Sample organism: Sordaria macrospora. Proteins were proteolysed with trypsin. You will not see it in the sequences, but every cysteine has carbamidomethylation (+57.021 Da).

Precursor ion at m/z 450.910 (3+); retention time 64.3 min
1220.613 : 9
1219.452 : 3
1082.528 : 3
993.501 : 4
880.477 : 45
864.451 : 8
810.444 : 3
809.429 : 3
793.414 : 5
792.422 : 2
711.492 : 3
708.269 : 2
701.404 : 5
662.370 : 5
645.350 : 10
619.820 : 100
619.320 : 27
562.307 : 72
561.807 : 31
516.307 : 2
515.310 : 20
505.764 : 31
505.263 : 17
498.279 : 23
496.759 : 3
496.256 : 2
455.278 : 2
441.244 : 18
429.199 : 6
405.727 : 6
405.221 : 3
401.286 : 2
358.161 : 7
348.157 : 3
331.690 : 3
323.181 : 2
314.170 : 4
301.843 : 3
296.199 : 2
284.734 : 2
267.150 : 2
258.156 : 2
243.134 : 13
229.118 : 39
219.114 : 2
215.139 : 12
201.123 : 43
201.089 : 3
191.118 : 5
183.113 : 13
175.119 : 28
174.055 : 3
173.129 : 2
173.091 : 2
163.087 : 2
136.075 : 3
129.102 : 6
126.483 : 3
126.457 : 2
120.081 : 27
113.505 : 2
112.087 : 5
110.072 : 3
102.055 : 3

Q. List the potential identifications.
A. {"IDIEAFFPSRR": "very high"}

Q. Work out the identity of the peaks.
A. 175.119 y1; 258.156 y4^2; 662.370 y5; 331.690 y5^2; 405.221 y6^2; 880.477 y7; 505.263 y8^2; 561.807 y9^2; 619.320 y10^2; 229.118 b2; 498.279 y4-17; 645.350 y5-17; 792.422 y6-17; 496.256 y8-18^2; 1220.613 y10-17; 201.123 a2; 173.091 int. EA-28; 191.118 int. AF-28; 201.089 int. EA; 215.139 int. IE-28; 219.114 int. AF; 243.134 int. IE; 314.170 int. IEA; 348.157 int. EAF; 358.161 int. DIE; 429.199 int. DIEA; 102.055 imm(E); 112.087 imm(R-17); 120.081 imm(F)

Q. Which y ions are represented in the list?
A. y1, y4, y5, y6, y7, y8, y9 and y10.

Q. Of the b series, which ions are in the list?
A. b2.

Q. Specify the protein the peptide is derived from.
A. serine--tRNA ligase (SMACR_09365, A0A8S8ZKW8), residues 430 to 440.